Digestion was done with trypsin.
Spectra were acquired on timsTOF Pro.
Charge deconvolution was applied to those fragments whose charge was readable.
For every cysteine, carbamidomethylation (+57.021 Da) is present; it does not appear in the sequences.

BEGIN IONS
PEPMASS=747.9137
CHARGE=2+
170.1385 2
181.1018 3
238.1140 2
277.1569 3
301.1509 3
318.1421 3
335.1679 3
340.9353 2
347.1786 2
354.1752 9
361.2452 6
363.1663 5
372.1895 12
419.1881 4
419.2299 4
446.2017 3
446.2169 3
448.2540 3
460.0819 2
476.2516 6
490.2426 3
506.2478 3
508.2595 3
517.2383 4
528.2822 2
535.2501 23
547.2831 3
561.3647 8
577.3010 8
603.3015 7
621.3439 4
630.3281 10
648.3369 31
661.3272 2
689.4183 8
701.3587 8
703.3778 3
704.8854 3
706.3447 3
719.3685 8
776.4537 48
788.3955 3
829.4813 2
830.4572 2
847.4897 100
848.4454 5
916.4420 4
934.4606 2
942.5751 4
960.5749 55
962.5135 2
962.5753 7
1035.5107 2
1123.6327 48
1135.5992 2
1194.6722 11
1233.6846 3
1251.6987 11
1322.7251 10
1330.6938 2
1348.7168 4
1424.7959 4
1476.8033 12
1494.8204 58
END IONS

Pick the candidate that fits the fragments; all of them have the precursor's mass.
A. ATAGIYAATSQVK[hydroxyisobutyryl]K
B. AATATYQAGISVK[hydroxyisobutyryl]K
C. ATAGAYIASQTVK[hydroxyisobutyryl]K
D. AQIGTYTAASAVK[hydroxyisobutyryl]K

C

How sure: 90%
Peaks accounted for: int. YI 277.1569, b4+ 301.1509, b5-H2O+ 354.1752, y2+ 361.2452, int. AGAY 363.1663, b5+ 372.1895, int. AYIA 419.2299, b6-H2O+ 517.2383, b6+ 535.2501, y4+ 561.3647, b7-H2O+ 630.3281, b7+ 648.3369, y5+ 689.4183, b8-H2O+ 701.3587, y13-H2O++ 703.3778, b8+ 719.3685, y6+ 776.4537, b9-H2O+ 788.3955, y7-H2O+ 829.4813, y7-NH3+ 830.4572, y7+ 847.4897, b10-H2O+ 916.4420, b10+ 934.4606, y8-H2O+ 942.5751, y8+ 960.5749, b11+ 1035.5107, y9+ 1123.6327, y10+ 1194.6722, y11-H2O+ 1233.6846, y11+ 1251.6987, y12+ 1322.7251, b13-H2O+ 1330.6938, b13+ 1348.7168, prec+ 1494.8204